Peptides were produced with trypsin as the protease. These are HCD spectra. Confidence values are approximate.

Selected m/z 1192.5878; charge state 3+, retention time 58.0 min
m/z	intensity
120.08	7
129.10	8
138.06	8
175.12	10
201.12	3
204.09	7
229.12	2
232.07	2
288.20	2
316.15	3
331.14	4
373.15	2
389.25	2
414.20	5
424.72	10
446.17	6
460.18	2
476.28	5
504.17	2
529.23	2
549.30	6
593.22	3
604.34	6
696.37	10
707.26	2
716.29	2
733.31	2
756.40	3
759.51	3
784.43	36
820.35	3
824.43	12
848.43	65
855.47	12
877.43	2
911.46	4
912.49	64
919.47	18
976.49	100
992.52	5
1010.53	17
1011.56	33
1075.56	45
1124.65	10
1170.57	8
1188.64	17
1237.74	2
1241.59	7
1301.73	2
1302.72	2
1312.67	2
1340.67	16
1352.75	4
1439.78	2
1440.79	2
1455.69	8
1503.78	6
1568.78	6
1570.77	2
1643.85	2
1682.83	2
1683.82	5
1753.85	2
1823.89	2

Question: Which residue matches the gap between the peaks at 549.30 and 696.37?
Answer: The difference is 147.07, which corresponds to phenylalanine (F), residue mass 147.07.

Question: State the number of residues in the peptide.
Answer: Residue count: 34.

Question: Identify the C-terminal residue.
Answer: R = arginine.

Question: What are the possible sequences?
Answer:
- KLGSYFGASVC(cam)AVDLNADGFSDLLVGAPM(ox)QSTIR (prob. 99%)

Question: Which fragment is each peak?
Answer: {"imm(F)": 120.08, "y(1)": 175.12, "internal-DL-CO": 201.12, "internal-DL": 229.12, "internal-C(cam)A": 232.07, "y(2)": 288.20, "internal-SDL": 316.15, "internal-VC(cam)A": 331.14, "internal-PM(ox)Q": 373.15, "y(3)": 389.25, "internal-DLNA": 414.20, "y(7)²⁺": 424.72, "internal-C(cam)AVD": 446.17, "internal-PM(ox)QS": 460.18, "y(4)": 476.28, "b(5)": 549.30, "y(5)": 604.34, "b(6)": 696.37, "y(7)-CH4SO": 784.43, "b(8)": 824.43, "y(7)": 848.43, "y(8)-CH4SO": 855.47, "b(17)²⁺": 877.43, "b(9)": 911.46, "y(9)-CH4SO": 912.49, "y(8)": 919.47, "y(9)": 976.49, "b(10)-H2O": 992.52, "b(10)": 1010.53, "y(10)-CH4SO": 1011.56, "y(10)": 1075.56, "y(11)-CH4SO": 1124.65, "b(11)": 1170.57, "y(11)": 1188.64, "b(12)": 1241.59, "y(12)": 1301.73, "y(12) iso1": 1302.72, "a(13)": 1312.67, "b(13)": 1340.67, "y(13)-CH4SO": 1352.75, "y(14)-CH4SO": 1439.78, "y(14)-CH4SO iso1": 1440.79, "b(14)": 1455.69, "y(14)": 1503.78, "b(15)": 1568.78, "b(16)": 1682.83, "b(16) iso1": 1683.82, "b(17)": 1753.85}

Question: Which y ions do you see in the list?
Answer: y1, y2, y3, y4, y5, y7, y8, y9, y10, y11, y12 and y14.